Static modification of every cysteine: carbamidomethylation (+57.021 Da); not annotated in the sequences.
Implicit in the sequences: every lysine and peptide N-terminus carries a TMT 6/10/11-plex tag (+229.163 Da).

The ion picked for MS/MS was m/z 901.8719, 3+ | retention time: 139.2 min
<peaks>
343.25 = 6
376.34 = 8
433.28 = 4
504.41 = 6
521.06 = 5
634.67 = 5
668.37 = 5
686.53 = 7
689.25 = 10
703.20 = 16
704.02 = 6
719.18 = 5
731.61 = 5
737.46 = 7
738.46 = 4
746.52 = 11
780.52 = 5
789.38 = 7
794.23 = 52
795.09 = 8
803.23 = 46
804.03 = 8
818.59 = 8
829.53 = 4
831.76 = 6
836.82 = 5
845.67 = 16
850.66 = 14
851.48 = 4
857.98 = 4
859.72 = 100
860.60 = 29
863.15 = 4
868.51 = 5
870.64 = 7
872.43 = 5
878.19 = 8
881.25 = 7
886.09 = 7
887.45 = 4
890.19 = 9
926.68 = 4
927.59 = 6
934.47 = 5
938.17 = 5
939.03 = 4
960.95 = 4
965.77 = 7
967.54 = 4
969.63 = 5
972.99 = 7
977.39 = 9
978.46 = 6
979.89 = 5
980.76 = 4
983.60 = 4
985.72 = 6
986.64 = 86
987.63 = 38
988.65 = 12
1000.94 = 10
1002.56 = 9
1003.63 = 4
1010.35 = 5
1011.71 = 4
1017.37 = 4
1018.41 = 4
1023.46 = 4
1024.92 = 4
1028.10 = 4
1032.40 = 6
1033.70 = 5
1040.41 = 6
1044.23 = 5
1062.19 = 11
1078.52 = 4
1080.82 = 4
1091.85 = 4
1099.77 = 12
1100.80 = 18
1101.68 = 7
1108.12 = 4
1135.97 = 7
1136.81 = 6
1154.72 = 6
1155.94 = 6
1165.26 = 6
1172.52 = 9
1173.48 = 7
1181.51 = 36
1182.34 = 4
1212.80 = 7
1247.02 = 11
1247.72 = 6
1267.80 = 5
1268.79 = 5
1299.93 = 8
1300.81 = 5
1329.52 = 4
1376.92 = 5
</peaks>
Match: IPLNPYLNLHSLLPASNLAGK
Match confidence: confident
Modified residues: only the fixed ones | Theoretical neutral mass: 2702.5889 Da | Mass error: +1.8 ppm | Share of listed intensity explained: 52% | Protein: Isoform 2 of Ribonucleoprotein PTB-binding 1 (RAVER1, Q8IY67-2) | Neutral mass: 2702.594 Da | Residues the ladder does not order: P2-Y6, L7-N8, P14-A15, N17-L18
Ions assigned:
  859.72 b13 2+
  986.64 y8
  794.23 b12-H2O 2+
  803.23 b12 2+
  987.63 y8 13C
  1181.51 y20 2+
  1100.80 b18 2+
  703.20 b10 2+
  850.66 b13-H2O 2+
  1099.77 y9
  746.52 b11 2+ or b5-H2O
  1172.52 y20-H2O 2+
  376.34 y1
  1299.93 y11
  818.59 y6
  1212.80 y10
  1154.72 b8
  343.25 b1
  927.59 b6
  504.41 y3
  731.61 y5
  1267.80 b9
  1300.81 y11 13C
  433.28 y2

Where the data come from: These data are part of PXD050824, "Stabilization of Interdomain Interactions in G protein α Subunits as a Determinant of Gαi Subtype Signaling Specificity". Organism: Homo sapiens. Digestion was done with trypsin. The measurements used Orbitrap Fusion as the mass spectrometer and CID for fragmentation. Fragments were measured at unit resolution, so match them within 0.5 m/z.